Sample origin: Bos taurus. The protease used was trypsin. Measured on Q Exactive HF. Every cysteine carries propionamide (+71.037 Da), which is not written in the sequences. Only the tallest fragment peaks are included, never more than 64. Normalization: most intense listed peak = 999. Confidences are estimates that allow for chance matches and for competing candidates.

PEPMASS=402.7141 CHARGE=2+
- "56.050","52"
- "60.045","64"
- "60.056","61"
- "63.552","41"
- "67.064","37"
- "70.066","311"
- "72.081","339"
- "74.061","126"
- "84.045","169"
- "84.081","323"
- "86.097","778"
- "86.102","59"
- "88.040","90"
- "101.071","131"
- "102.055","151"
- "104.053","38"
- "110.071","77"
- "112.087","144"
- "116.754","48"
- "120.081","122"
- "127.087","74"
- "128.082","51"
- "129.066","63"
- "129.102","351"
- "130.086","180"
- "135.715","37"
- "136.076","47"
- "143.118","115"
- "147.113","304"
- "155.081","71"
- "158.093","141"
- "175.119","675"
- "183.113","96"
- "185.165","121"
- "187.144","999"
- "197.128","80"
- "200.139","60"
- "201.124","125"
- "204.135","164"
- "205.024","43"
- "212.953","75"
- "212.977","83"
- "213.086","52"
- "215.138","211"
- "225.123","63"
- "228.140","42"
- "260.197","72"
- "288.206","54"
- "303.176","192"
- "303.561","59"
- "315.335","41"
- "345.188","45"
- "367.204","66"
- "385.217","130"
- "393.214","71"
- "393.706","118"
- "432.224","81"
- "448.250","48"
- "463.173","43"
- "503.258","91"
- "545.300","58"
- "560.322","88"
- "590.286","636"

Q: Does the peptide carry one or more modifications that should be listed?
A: No modification to report.

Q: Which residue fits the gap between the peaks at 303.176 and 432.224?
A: A difference of 129.048 is observed; it matches glutamate (E), residue mass 129.043.

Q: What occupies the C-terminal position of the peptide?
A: Arginine, i.e. R.

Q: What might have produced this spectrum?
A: TLSAEQR, 99%

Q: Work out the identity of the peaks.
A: 60.045 = S immonium, 74.061 = a1+, 84.045 = E-H2O immonium, 86.097 = L/I immonium, 101.071 = Q immonium, 102.055 = E immonium, 112.087 = R-NH3 immonium, 158.093 = y1-NH3+, 175.119 = y1+, 183.113 = internal LS-H2O, 187.144 = a2+, 197.128 = b2-H2O+, 201.124 = internal LS, 215.138 = b2+, 303.176 = y2+, 393.706 = precursor-H2O++, 432.224 = y3+, 503.258 = y4+, 590.286 = y5+

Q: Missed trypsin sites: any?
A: It has none.

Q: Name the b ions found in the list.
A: b2.

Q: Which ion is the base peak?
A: m/z 187.144 is identified as a2+, representing the first 2 residues (TL), charge 1+, minus CO.

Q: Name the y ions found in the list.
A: y1, y2, y3, y4 and y5.